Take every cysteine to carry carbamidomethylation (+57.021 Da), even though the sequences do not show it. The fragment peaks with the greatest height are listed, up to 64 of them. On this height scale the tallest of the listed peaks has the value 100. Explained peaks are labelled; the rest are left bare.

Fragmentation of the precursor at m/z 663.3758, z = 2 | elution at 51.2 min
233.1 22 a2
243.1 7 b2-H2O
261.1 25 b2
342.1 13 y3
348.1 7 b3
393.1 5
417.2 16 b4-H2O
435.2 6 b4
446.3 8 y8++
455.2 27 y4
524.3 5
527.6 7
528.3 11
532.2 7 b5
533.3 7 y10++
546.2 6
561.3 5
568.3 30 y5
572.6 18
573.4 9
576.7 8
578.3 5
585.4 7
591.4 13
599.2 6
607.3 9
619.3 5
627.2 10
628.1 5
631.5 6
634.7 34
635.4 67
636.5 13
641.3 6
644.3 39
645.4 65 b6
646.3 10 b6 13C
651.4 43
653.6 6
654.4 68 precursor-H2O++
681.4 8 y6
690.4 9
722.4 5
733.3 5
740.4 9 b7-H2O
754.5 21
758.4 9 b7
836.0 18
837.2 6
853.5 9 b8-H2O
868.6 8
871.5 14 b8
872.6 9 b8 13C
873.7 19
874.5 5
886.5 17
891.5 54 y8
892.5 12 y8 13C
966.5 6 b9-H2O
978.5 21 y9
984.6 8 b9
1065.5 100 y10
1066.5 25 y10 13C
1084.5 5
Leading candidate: FLSSPLLILHGE
Estimated probability: 99%
Other candidates: nothing close
Modifications: none; Molecular formula: C63H100N14O17; Calculated mass: 1324.7391 Da; Precursor error: -1.5 ppm; Share of listed intensity explained: 57%; Peptide ends: one end was not made by the enzyme; Order not shown by the fragments: F1-L2, H10-E12

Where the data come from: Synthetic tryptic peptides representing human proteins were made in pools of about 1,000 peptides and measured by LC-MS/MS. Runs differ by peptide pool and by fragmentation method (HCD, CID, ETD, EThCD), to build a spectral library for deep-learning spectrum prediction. Sample conditions: run type: standard; material: synthetic tryptic peptide pool. Fragmentation: CID; instrument: Orbitrap Fusion ETD. The fragment scans are low resolution (about ±0.5 m/z). No biological sample was used; the peptides were synthesised.